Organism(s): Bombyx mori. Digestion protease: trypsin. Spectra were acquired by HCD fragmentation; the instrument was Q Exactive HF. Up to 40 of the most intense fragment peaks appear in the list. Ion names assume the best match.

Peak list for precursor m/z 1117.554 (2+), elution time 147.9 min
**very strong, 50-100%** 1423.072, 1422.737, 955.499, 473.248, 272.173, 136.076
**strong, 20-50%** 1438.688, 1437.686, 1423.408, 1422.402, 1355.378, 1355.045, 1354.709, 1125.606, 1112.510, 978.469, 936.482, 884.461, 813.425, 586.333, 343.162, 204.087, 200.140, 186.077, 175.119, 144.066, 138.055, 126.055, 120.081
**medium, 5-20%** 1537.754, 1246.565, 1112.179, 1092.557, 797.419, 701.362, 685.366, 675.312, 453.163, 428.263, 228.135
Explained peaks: 136.076 imm(Y), 175.119 y(1), 200.140 a(2), 228.135 b(2), 343.162 b(3), 473.248 y(4), 586.333 y(5), 701.362 y(6), 797.419 b(7), 978.469 y(8), 1437.686 y(12)
Potential peptides:
1. (cam)-GIDVQQVSC(cam)VINYDLPSNR, leaning, 75%
Observed mass: 2233.093 Da